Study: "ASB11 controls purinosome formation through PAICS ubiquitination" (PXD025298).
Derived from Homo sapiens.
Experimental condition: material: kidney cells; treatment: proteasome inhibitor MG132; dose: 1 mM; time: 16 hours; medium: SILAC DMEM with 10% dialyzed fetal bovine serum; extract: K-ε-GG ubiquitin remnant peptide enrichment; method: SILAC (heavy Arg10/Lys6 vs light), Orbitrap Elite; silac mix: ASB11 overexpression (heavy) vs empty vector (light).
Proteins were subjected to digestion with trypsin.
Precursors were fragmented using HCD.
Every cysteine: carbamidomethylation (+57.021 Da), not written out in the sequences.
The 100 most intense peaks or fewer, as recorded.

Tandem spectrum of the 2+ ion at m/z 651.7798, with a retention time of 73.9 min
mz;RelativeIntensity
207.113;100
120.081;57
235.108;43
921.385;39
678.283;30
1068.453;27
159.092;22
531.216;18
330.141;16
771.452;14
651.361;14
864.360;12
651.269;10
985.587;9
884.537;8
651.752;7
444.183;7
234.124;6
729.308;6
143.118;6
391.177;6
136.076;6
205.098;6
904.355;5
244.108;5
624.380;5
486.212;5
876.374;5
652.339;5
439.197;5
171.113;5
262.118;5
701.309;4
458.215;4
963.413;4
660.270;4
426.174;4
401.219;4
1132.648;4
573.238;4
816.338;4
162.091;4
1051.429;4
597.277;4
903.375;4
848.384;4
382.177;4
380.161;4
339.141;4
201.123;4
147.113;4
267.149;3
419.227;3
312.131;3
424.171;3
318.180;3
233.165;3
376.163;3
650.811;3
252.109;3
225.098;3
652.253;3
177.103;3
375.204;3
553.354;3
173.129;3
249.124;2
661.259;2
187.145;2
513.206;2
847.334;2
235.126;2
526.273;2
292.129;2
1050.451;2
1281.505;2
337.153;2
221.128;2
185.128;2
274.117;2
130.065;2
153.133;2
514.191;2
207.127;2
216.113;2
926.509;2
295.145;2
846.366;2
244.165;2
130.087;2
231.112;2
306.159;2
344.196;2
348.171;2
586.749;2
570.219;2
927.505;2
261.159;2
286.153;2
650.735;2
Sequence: SFFGWFSNHSS
Confidence in the match: 99%
Modified residues: none; Molecular formula: C62H75N15O17; Mass error: -1.1 ppm; Matched intensity: 65%; Backbone bonds with an ion: 7 of 10; Organism: Homo sapiens; Specificity: one end was not made by the enzyme
What each peak is:
120.081 → immonium F
159.092 → immonium W
177.103 → int FG-CO
205.098 → int FG
207.113 → a2
216.113 → int GW-CO
225.098 → int HS
235.108 → b2
244.108 → int GW
252.109 → int NH
267.149 → int FF-CO
295.145 → int FF
312.131 → y3-H2O
330.141 → y3
339.141 → int SNH
382.177 → b3
391.177 → int FGW
424.171 → y7-NH3²⁺
426.174 → y4-H2O
439.197 → b4
444.183 → y4
486.212 → int FSNH
513.206 → y5-H2O
514.191 → y5-NH3
531.216 → y5
660.270 → y6-H2O
661.259 → y6-NH3
678.283 → y6
847.334 → y7-NH3
864.360 → y7
903.375 → y8-H2O
904.355 → y8-NH3
921.385 → y8
1050.451 → y9-H2O
1051.429 → y9-NH3
1068.453 → y9